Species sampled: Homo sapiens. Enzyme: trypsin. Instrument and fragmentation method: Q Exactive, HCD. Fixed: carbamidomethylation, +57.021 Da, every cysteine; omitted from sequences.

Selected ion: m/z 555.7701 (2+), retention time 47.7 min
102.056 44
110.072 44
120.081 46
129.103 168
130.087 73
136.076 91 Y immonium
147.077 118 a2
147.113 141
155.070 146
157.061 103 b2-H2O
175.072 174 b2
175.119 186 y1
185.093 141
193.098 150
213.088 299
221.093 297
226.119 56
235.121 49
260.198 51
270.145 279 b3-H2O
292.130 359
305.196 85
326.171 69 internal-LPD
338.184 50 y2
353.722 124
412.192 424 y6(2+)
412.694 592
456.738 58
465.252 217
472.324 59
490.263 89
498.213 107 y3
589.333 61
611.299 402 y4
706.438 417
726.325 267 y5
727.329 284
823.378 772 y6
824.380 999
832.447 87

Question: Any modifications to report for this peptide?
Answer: Negative.

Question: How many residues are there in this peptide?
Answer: Length: 9 residues.

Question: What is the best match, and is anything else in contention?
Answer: SSLPDICYR, very high, 99%

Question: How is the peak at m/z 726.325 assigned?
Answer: The ion y5 gives the peak at m/z 726.325; it corresponds to the last 5 residues (DICYR), charge 1+.

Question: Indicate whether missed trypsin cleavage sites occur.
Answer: No missed cleavages.

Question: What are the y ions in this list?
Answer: y1, y2, y3, y4, y5 and y6.